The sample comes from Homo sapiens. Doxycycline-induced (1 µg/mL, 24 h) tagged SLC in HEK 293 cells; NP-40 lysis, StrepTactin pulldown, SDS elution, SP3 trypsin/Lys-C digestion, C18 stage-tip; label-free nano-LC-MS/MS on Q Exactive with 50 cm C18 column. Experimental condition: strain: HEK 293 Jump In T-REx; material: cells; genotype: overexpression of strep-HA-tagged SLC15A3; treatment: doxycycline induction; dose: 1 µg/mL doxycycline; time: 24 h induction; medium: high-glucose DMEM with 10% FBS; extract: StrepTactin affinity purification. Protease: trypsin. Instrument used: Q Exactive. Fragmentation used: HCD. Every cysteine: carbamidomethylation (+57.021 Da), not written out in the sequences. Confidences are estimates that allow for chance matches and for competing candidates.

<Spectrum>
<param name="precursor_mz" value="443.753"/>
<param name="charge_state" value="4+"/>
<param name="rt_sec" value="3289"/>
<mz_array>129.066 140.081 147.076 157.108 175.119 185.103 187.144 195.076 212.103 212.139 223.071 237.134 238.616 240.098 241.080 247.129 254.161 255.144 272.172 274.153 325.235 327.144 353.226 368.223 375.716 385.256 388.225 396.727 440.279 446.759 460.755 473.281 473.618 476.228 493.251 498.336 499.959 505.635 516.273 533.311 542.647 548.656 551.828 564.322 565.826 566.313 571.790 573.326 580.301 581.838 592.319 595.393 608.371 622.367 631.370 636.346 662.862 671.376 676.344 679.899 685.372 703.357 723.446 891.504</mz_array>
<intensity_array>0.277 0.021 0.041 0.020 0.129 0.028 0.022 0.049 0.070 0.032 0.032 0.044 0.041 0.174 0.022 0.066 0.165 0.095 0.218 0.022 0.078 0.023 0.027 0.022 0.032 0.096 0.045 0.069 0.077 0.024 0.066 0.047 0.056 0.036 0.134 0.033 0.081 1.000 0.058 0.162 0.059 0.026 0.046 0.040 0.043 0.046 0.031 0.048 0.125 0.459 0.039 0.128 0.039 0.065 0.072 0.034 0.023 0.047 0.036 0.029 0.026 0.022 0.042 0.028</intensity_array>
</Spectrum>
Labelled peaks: 175.12: y1 +R; 272.17: y2 +P; 385.26: y3 +L; 498.34: y4 +L; 595.39: y5 +P; 723.45: y6 +Q; 440.28: y7^2+ +R; 533.31: y9^2+ +GE; 581.84: y10^2+ +P; 388.23: y10^3+; 631.37: y11^2+ +V; 473.28: y12^3+ +R; 505.64: y13^3+ +P; 157.11: y1-H2O; 254.16: y2-H2O; 255.14: y2-NH3; 368.22: y3-NH3; 573.33: y10-NH3^2+; 622.37: y11-H2O^2+; 240.10: b2-H2O; 241.08: b2-NH3; 493.25: b4-H2O; 247.13: b4-H2O^2+; 592.32: b5-H2O; 516.27: b9-H2O^2+; 580.30: b10-H2O^2+; 685.37: b12-H2O^2+; 636.35: internal PRVPGE; 473.62: y12^3+ iso1
Candidate sequences:
  EQPRVPGERQPLLPR	0.99
Modified residues: none; Formula: C77H130N26O22; Theoretical neutral mass: 1770.9853 Da; Backbone bonds with an ion: 12 of 14; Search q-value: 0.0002; Taxon: Homo sapiens; Neutral mass: 1770.983 Da